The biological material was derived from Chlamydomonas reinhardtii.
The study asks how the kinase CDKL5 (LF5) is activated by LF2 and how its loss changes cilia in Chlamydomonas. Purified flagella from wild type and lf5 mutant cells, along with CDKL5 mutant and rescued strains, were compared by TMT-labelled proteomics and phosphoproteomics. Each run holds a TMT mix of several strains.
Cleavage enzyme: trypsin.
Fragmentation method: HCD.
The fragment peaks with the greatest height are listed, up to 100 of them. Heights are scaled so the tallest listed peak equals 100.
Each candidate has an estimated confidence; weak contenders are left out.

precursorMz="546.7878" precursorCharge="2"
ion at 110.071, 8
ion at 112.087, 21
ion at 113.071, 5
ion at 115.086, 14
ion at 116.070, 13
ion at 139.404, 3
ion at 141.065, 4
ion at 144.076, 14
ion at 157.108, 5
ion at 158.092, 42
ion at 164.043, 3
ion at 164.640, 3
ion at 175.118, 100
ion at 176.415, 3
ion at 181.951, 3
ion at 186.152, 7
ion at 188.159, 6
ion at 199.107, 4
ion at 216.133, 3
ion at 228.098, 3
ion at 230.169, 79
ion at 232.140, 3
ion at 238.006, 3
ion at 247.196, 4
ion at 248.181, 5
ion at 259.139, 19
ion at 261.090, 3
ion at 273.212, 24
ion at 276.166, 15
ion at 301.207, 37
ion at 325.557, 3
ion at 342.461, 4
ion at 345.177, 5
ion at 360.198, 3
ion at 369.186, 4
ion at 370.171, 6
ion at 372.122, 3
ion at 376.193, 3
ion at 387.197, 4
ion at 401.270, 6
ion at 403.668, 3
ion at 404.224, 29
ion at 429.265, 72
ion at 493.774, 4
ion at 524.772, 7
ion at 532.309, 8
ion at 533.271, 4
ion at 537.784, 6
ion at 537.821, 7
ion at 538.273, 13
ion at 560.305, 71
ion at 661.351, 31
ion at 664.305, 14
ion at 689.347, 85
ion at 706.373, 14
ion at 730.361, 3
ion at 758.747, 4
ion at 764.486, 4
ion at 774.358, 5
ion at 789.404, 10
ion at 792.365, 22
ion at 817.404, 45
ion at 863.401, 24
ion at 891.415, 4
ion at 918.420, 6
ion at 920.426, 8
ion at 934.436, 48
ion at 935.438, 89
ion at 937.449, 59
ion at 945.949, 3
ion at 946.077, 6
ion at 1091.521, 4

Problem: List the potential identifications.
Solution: [TMT6plex]-AQMEQTR (confidence 0.99)

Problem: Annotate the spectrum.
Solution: y1 175.118 | b4 689.347 | tag ion 230.169 | b2 429.265 | b3 560.305 | b5 817.404 | y1-NH3 158.092 | b1 301.207 | a4 661.351 | y3 404.224 | a1 273.212 | y6 792.365 | R-NH3 immonium 112.087 | y2-NH3 259.139 | y2 276.166 | y5 664.305 | parent-NH3²⁺ 538.273 | a3 532.309 | parent-H2O²⁺ 537.784 | a2 401.270 | y6-H2O 774.358 | y1-H2O 157.108 | y4 533.271 | y3-NH3 387.197 | int ME 261.090

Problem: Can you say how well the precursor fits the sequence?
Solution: The calculated m/z equals 546.7871; accordingly, the error equals +1.3 ppm.

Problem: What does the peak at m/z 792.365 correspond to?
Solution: Identity of m/z 792.365: y6 - the last 6 residues (QMEQTR), charge 1+.

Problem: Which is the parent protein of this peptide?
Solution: CCDC113/CCDC96 coiled-coil domain-containing protein (CHLRE_03g160050v5, A0A2K3DWC0), residues 159 to 165.